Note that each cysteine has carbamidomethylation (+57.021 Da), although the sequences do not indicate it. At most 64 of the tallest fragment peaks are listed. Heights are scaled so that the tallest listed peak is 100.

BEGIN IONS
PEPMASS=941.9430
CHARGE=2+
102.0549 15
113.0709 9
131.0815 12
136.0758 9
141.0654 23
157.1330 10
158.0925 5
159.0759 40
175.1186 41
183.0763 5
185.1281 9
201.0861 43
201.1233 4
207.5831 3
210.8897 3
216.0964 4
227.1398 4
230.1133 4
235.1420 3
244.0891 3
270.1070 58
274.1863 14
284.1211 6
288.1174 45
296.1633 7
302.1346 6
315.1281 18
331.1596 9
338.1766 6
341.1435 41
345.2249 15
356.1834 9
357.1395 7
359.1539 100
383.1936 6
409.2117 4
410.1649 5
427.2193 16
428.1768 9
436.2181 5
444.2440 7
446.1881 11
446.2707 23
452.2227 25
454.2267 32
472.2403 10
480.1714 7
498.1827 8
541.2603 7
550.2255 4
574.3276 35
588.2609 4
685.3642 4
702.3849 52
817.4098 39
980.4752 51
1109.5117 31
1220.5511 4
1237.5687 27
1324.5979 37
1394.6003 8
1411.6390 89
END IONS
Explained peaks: y1 (175.1186), y2 (274.1863), y3 (345.2249), y4 (446.2707), y6 (574.3276), y7 (702.3849), y8 (817.4098), y9 (980.4752), y10 (1109.5117), y11 (1237.5687), y12 (1324.5979), y13 (1411.6390), b2 (159.0759), b3 (288.1174), b4 (359.1539), b5 (472.2403), y1-NH3 (158.0925), y7-NH3 (685.3642), y11-NH3 (1220.5511), y13-NH3 (1394.6003), b2-H2O (141.0654), b3-H2O (270.1070), b4-H2O (341.1435), b5-H2O (454.2267), b6-H2O (541.2603), a2 (131.0815), a4 (331.1596), a5 (444.2440), int(AI-CO) (157.1330), int(EA-H2O) (183.0763), int(AI) (185.1281), int(EA) (201.0861), int(IS) (201.1233), int(SQ) (216.0964), int(GAT) (230.1133), int(TEA-H2O) (284.1211), int(TEA) (302.1346), immonium E (102.0549), immonium Y (136.0758)
Putative IDs:
  GTEAISSQEYDQGATAVR, probability 99%
PTMs: none | Chemical formula: C77H123N23O32 | Monoisotopic mass: 1881.8704 Da | Precursor error: +0.5 ppm | Share of listed intensity explained: 85% | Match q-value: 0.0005 | Neutral mass: 1881.871 Da | Order taken from the database: G1-T2, G13-A14

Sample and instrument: Digested with trypsin. Spectra were acquired on Q Exactive. Fragment m/z values are singly charged equivalents where a charge could be assigned, and as recorded otherwise.